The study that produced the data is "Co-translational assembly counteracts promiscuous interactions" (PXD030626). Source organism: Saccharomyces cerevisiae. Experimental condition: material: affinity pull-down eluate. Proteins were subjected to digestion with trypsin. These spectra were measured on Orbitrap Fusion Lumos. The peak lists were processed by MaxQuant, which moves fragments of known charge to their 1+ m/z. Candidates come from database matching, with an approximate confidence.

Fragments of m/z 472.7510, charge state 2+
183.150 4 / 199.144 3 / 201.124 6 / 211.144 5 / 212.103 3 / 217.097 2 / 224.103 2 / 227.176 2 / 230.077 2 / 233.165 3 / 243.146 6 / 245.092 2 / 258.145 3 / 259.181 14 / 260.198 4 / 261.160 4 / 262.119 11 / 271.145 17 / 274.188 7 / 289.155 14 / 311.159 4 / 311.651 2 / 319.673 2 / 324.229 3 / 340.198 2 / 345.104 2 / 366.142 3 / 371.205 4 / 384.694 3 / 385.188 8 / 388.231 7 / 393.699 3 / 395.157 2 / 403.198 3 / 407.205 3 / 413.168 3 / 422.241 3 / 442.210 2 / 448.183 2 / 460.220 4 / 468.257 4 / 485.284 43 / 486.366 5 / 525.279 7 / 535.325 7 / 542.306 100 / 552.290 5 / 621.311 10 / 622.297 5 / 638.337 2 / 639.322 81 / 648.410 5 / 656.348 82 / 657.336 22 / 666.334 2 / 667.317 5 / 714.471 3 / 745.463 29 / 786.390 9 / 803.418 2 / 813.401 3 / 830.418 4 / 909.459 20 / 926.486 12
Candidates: {"[Formyl]-LFNGPNVR": 0.80}
Measured neutral mass: 943.487 Da
Peak labels:
ion	m/z
y2	274.188
y3	388.231
y4	485.284
y4(2+)	243.146
y5	542.306
y6	656.348
y7	803.418
b2	289.155
b3	403.198
b4	460.220
y3-NH3	371.205
y4-NH3	468.257
y5-NH3	525.279
y6-NH3	639.322
y7-NH3	786.390
y7-NH3(2+)	393.699
b2-H2O	271.145
b3-H2O	385.188
b4-H2O	442.210
a2	261.160
internal PN	212.103
internal FN	262.119